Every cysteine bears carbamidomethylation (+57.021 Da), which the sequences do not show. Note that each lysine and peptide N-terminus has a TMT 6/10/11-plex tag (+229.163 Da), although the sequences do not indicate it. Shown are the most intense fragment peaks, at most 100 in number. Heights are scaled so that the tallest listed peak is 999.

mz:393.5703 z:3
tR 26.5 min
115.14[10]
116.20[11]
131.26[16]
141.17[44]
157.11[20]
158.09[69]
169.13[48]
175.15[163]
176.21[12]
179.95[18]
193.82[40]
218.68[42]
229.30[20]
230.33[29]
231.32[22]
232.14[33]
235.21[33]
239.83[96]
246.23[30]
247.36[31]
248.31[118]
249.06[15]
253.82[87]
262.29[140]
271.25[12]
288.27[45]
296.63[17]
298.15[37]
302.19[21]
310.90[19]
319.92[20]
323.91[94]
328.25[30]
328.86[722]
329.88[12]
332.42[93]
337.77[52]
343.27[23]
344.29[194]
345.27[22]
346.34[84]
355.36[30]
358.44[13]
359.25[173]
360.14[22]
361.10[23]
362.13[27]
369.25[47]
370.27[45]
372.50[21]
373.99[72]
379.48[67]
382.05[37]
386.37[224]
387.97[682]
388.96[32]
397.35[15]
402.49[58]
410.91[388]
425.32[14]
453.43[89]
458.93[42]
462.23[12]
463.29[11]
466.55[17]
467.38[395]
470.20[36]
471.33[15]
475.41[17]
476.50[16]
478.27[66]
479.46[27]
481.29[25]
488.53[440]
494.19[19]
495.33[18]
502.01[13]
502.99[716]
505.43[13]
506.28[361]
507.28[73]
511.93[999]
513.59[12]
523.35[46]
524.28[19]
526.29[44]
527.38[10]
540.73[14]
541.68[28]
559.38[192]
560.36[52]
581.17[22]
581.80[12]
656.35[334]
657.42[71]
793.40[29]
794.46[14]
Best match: RHPAELAR
Probability correct: 99%
Modified residues: only the fixed ones | Theoretical neutral mass: 1177.6883 Da | Error: +0.7 ppm | Explained intensity: 51% | Bond coverage: 7 of 7 | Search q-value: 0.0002
Annotated peaks: 175.15 is y1 | 246.23 is y2 | 359.25 is y3 | 559.38 is y5 | 656.35 is y6 | 328.86 is y6(2+) | 793.40 is y7 | 386.37 is b1 | 523.35 is b2 | 262.29 is b2(2+) | 346.34 is b4(2+) | 410.91 is b5(2+) | 467.38 is b6(2+) | 502.99 is b7(2+) | 158.09 is y1-NH3 | 387.97 is precursor-H2O(3+) | 360.14 is y3 iso1 | 524.28 is b2 iso1 | 560.36 is y5 iso1 | 657.42 is y6 iso1 | 794.46 is y7 iso1

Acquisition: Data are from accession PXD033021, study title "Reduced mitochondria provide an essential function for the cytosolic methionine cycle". The sample was sourced from Paratrimastix pyriformis. Conditions of this sample: material: cells; tmt channels: differential centrifugation subcellular fractions (LOPIT). The digestion used trypsin. The fragmentation method was CID, and the measurements were made on Orbitrap Fusion. Fragments were measured at unit resolution, so match them within 0.5 m/z.